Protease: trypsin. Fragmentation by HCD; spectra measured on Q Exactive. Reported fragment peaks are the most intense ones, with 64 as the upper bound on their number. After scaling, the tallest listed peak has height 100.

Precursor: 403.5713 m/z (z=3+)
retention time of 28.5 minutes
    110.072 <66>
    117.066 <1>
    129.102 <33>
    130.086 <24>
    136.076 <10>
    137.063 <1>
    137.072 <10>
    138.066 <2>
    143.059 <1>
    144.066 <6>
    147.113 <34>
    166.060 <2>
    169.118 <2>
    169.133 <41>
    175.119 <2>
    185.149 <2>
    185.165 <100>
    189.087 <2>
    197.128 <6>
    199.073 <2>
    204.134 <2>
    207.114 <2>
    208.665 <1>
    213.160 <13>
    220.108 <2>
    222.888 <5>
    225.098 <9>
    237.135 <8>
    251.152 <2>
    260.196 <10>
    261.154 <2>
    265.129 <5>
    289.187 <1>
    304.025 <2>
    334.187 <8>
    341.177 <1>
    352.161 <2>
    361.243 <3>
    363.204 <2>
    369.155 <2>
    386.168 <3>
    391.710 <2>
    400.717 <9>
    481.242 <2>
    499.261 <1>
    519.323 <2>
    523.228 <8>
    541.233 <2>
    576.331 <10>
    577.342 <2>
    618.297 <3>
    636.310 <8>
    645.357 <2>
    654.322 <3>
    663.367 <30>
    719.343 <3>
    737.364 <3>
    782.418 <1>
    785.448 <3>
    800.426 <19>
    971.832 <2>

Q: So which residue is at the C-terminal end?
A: K (lysine).

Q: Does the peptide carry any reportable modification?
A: No.

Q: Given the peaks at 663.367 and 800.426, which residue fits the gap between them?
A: The step is 137.059; histidine (H) has residue mass 137.059 and matches it.

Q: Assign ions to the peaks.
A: 110.072 [imm(H)] | 129.102 [y(1)-18] | 130.086 [y(1)-17] | 147.113 [y(1)] | 169.133 [int(PV-28)] | 185.165 [a(2)] | 197.128 [int(PV)] | 213.160 [b(2)] | 225.098 [int(HS)] | 237.135 [int(VH)] | 251.152 [y(5)-18^2] | 260.196 [y(2)] | 334.187 [int(PVH)] | 361.243 [y(3)] | 391.710 [y(8)-18^2] | 400.717 [y(8)^2] | 576.331 [y(6)] | 645.357 [y(7)-18] | 663.367 [y(7)] | 782.418 [y(8)-18] | 800.426 [y(8)]

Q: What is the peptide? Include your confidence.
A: VIPVHSGSATLK (confident)

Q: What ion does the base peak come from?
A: At m/z 185.165 the ion is a(2), which denotes the first 2 residues (VI), charge 1+, minus CO.